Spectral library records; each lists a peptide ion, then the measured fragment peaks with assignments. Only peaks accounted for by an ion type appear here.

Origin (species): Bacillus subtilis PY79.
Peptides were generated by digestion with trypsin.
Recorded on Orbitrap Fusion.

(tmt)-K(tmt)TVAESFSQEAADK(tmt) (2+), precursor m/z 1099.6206
[230.170,1.000] = tag ion; [376.276,0.701] = y1; [491.302,0.173] = y2; [559.438,0.085] = a1; [562.341,0.078] = y3; [587.430,0.349] = b1;
[633.380,0.178] = y4; [660.478,0.055] = a2; [670.462,0.067] = b2-18; [688.476,0.174] = b2; [759.551,0.170] = a3; [762.423,0.109] = y5;
[787.545,0.222] = b3; [858.583,0.159] = b4; [959.634,0.089] = a5; [977.515,0.105] = y7; [987.626,0.249] = b5; [1074.658,0.111] = b6;
[1090.621,0.095] = p-18^2; [1211.615,0.205] = y9
ID confidence: firm, 99%

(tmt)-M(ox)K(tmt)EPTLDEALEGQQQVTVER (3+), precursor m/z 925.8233
[175.119,0.175] = y1; [230.171,0.249] = tag ion; [504.279,0.118] = y4; [603.347,0.088] = y5; [731.407,0.122] = y6; [799.511,0.323] = b3-64;
[859.466,0.115] = y7; [896.563,0.060] = b4-64; [987.527,0.061] = y8; [997.611,0.214] = b5-64; [1044.546,0.389] = y9; [1110.695,0.106] = b6-64;
[1155.570,0.053] = y10-18; [1173.589,0.310] = y10; [1225.719,1.000] = b7-64; [1286.672,0.129] = y11; [1289.720,0.159] = b7; [1357.707,0.103] = y12;
[1418.764,0.162] = b8; [1425.803,0.423] = b9-64; [1489.800,0.119] = b9; [1538.889,0.121] = b10-64; [1602.891,0.057] = b10; [1667.934,0.122] = b11-64;
[1724.950,0.054] = b12-64
ID confidence: firm, 99%

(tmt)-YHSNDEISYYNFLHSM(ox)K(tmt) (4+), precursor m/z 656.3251
[110.072,0.482] = immonium H; [120.081,0.141] = immonium F; [136.076,0.438] = immonium Y; [230.171,0.476] = tag ion; [278.115,0.152] = internal YN; [365.240,0.143] = a1;
[376.277,0.325] = y1; [393.235,0.498] = b1; [414.697,0.171] = b5-18^2; [415.190,0.206] = b5-17^2; [459.314,0.306] = y2-64; [502.299,0.772] = a2;
[530.294,0.999] = b2; [546.347,0.815] = y3-64; [589.332,0.155] = a3; [599.316,0.166] = b3-18; [610.345,0.387] = y3; [617.327,0.496] = b3;
[683.406,1.000] = y4-64; [747.404,0.509] = y4; [796.490,0.286] = y5-64; [818.401,0.124] = a5; [846.397,0.765] = b5; [943.556,0.109] = y6-64;
[947.443,0.341] = a6; [957.428,0.245] = b6-18; [975.439,0.940] = b6; [1057.599,0.217] = y7-64; [1088.527,0.121] = b7; [1470.762,0.258] = y10-64
ID confidence: firm, 99%